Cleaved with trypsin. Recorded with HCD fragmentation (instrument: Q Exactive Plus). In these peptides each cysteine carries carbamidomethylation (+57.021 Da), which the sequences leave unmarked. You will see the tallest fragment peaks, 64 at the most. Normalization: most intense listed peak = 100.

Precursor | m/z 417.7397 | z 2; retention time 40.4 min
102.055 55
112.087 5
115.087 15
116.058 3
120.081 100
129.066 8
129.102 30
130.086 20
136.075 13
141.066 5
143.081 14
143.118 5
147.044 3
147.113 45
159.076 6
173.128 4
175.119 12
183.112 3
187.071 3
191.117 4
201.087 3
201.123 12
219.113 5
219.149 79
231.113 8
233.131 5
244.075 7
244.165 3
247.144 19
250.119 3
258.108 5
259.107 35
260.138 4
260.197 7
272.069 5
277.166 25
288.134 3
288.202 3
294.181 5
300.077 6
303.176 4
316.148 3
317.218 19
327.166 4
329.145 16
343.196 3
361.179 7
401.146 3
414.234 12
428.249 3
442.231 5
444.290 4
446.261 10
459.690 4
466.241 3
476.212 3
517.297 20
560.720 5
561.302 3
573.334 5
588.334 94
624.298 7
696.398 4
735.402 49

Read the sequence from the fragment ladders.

The 2+ precursor at m/z 417.7397 corresponds to a neutral mass of 833.465 Da.

The y ladder begins at 19.018 (water plus a proton) and is read from the C-terminus:
y1 147.113: +128.095 = K
y2 260.197: +113.084 = L/I
y3 317.218: +57.021 = G
y4 446.261: +129.043 = E
y5 517.297: +71.036 = A
y6 588.334: +71.037 = A
y7 735.402: +147.068 = F
MH+ - last y ion: 99.07 = V

The matching peptide is VFAAEGIK; 833.465 Da is its calculated mass. The masses do not tell L from I, so that choice is not read from the ladders.

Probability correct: 99%
Peaks accounted for: [(147.113, "y1"), (260.197, "y2"), (317.218, "y3"), (446.261, "y4"), (517.297, "y5"), (588.334, "y6"), (735.402, "y7"), (247.144, "b2"), (129.102, "y1-H2O"), (130.086, "y1-NH3"), (428.249, "y4-H2O"), (219.149, "a2"), (115.087, "internal AA-CO"), (143.081, "internal AA"), (159.076, "internal EG-CO"), (187.071, "internal EG"), (191.117, "internal FA-CO"), (201.087, "internal AE"), (219.113, "internal FA"), (258.108, "internal AEG"), (329.145, "internal AAEG"), (102.055, "immonium E"), (120.081, "immonium F")]